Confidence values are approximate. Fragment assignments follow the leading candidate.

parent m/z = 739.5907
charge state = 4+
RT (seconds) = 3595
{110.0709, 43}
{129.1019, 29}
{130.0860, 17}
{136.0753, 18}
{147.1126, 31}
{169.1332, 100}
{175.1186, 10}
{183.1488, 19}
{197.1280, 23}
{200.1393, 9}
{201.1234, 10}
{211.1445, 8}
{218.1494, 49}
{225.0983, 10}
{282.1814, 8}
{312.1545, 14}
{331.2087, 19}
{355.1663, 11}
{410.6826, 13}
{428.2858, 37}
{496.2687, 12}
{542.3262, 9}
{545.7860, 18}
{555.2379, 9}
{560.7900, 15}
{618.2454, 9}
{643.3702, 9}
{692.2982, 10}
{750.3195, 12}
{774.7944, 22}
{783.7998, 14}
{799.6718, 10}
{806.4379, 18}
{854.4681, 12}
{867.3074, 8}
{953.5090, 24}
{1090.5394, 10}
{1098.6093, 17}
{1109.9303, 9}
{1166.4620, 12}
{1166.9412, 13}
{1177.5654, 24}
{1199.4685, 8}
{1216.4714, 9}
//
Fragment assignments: y1 +K at 147.1126; y2 +A at 218.1494; y4 +PI at 428.2858; y5 +N at 542.3262; y6 +T at 643.3702; y7 +Y at 806.4379; y8 +F at 953.5090; y9^2 +H at 545.7860; b2 +PV at 197.1280; b3 +D at 312.1545; b5 +EN at 555.2379; b6 +H at 692.2982; b7^2 +Q at 410.6826; b11^2 at 618.2454; b14^2 +EDS at 783.7998; y1-H2O at 129.1019; y1-NH3 at 130.0860; y2-H2O at 200.1393; y2-NH3 at 201.1234; b14-H2O^2 at 774.7944; a2 at 169.1332; internal PI-CO at 183.1488; internal PI at 211.1445; internal SH at 225.0983; internal PIA at 282.1814; imm H at 110.0709; imm Y at 136.0753
Best candidate: PVDENHQQDGDEDSLVSHFYTNPIAK
Est. probability: 99%
Other contenders: none found
Mods: none
Elemental formula: C127H187N35O47
Calculated mass: 2954.3319 Da
Cleavages seen: 15 of 25
Organism: Homo sapiens
Order not fixed by the main ion series: P1-V2, E4-N5, Q8-D11, E12-S14, L15-S17, P23-I24

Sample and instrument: Sample origin: Homo sapiens. Experimental condition: clinical group: histologically normal; time: adult; material: CD8+ T cells; extract: basic reversed-phase peptide fractionation; method: basic reversed-phase fractionation, LTQ Orbitrap Elite; fraction: 11. Cleaved with trypsin. The peptide ions were fragmented by HCD.